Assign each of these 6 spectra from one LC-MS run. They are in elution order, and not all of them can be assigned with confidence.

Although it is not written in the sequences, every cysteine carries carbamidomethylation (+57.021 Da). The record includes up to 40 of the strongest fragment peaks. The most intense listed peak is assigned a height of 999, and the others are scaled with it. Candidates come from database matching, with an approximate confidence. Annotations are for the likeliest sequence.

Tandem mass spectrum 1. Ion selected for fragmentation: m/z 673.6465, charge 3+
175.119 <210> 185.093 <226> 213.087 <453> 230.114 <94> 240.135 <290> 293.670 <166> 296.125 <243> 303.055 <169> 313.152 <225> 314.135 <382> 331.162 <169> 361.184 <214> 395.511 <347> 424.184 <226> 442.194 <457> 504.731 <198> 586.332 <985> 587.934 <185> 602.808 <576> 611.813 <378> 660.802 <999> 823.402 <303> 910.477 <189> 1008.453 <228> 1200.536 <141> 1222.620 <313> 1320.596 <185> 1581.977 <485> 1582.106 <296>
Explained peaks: 175.119 y1 | 361.184 y3 | 586.332 y5 | 293.670 y5²⁺ | 1008.453 y9 | 504.731 y9²⁺ | 1320.596 y12 | 660.802 y12²⁺ | 587.934 y16³⁺ | 910.477 y9-H3PO4 | 1222.620 y12-H3PO4 | 611.813 y12-H3PO4²⁺ | 240.135 b3-H2O | 185.093 int. PS | 213.087 int. PD | 230.114 int. TQ | 296.125 int. PDT-H2O | 313.152 int. QPS | 314.135 int. PDT | 442.194 int. PDTQ
Top candidate: GSLPDTQPSQGPS[Phospho]TPKGER [45%]; alternatively GSLPDTQPSQGPST[Phospho]PKGER [45%]
Too few site-determining ions to place the modification firmly.
Organism: Homo sapiens

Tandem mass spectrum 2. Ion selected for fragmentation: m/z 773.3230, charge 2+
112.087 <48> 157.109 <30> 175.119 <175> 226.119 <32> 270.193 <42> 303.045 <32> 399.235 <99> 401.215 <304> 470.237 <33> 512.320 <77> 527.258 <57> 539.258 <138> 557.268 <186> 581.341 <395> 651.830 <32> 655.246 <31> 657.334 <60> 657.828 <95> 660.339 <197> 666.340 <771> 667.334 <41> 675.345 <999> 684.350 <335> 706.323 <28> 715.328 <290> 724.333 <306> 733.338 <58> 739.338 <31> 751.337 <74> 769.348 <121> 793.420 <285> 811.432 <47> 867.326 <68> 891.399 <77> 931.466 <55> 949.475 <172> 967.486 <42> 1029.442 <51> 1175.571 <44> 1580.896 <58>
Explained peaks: 175.119 y1 | 401.215 y3 | 655.246 y5 | 867.326 y7 | 270.193 b2 | 399.235 b3 | 512.320 b4 | 891.399 b7 | 157.109 y1-H2O | 470.237 y4-H3PO4 | 557.268 y5-H3PO4 | 769.348 y7-H3PO4 | 581.341 b5-H3PO4 | 793.420 b7-H3PO4 | 724.333 p-H3PO4²⁺ | 112.087 immonium R-NH3
Top candidate: RLEIS[Phospho]PDSS[Phospho]PER [90%]; alternatively RLEIS[Phospho]PDS[Phospho]SPER [10%]
Too few site-determining ions to place the modification firmly.
Organism: Homo sapiens

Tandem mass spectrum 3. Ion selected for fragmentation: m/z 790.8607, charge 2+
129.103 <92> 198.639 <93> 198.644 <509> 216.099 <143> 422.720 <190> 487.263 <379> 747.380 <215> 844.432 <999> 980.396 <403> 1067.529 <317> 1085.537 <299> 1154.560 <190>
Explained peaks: 487.263 y4 | 747.380 y6 | 844.432 y7 | 422.720 y7²⁺ | 1085.537 y10 | 216.099 b3 | 1067.529 y10-H2O | 1154.560 y11-H3PO4
Top candidate: AGSIS[Phospho]PGSPPYPQSR [80%]; alternatively AGSISPGS[Phospho]PPYPQSR [5%]
Too few site-determining ions to place the modification firmly.
Organism: Homo sapiens

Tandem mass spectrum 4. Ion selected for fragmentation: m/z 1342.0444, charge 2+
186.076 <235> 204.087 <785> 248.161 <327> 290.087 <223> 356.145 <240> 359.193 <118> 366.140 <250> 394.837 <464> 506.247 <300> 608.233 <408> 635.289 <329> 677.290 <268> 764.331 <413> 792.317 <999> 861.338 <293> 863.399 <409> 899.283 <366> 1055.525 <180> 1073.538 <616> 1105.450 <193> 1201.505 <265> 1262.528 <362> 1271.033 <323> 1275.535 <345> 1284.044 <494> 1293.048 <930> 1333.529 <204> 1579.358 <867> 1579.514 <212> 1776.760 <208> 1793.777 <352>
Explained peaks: 248.161 y2 | 506.247 y4 | 764.331 y6 | 863.399 y7 | 1073.538 y9 | 359.193 y3-H2O | 1055.525 y9-H2O | 1293.048 p-H3PO4²⁺ | 1333.529 p-NH3²⁺ | 356.145 int. PEE | 608.233 int. PEEHD
Top candidate: AAPEEHDS[Phospho]PTEAS[Phospho]QPIVEEEETK [65%]; alternatively AAPEEHDS[Phospho]PT[Phospho]EASQPIVEEEETK [20%]; alternatively AAPEEHDSPT[Phospho]EAS[Phospho]QPIVEEEETK [10%]
Too few site-determining ions to place the modification firmly.
Organism: Homo sapiens

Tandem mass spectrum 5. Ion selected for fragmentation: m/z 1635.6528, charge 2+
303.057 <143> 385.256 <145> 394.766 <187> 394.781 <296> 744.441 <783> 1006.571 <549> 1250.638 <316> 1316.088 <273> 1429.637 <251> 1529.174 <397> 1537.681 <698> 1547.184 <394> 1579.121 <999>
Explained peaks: 385.256 y3 | 744.441 y6 | 1006.571 y8 | 1250.638 y10
Top candidate: TDEVPAGGS[Phospho]RS[Phospho]EAEDEDDEDYVPYVPLR [25%]; alternatively T[Phospho]DEVPAGGSRS[Phospho]EAEDEDDEDYVPYVPLR [15%]; alternatively T[Phospho]DEVPAGGS[Phospho]RSEAEDEDDEDYVPYVPLR [15%]
Too few site-determining ions to place the modification firmly.

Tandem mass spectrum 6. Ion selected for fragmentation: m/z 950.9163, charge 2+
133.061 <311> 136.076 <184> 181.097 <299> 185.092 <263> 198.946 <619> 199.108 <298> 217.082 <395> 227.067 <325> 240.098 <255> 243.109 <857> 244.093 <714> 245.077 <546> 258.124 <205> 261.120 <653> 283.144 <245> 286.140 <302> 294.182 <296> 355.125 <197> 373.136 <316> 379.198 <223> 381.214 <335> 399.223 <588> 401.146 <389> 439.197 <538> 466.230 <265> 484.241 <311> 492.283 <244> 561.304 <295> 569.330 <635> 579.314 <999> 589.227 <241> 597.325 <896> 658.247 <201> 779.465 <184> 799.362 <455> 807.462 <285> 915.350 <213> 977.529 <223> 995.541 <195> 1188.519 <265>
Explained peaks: 133.061 y1 | 261.120 y2 | 185.092 b2 | 286.140 b3 | 484.241 b5 | 597.325 b6 | 807.462 b8 | 995.541 b10 | 243.109 y2-H2O | 244.093 y2-NH3 | 373.136 y3-NH3 | 466.230 b5-H2O | 579.314 b6-H2O | 977.529 b10-H2O | 569.330 a6 | 779.465 a8 | 399.223 int. PLST
Top candidate: SPTPTLPLSTSS[Phospho]FDEQN [60%]; alternatively SPTPTLPLSTS[Phospho]SFDEQN [35%]
Too few site-determining ions to place the modification firmly.
Organism: Homo sapiens

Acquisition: organism=Homo sapiens. The study examines how the DNA double strand break inducer etoposide changes phosphorylation of the NF-kB subunit RelA and its binding partners over time in U2OS cells. HA-RelA was immunoprecipitated from cells treated with etoposide for 30, 60 or 120 min or with DMSO vehicle, with three biological replicates each. Phosphopeptides were then quantified label-free. Protease used: trypsin. The instrument in this experiment was Q Exactive HF; ions were fragmented by HCD.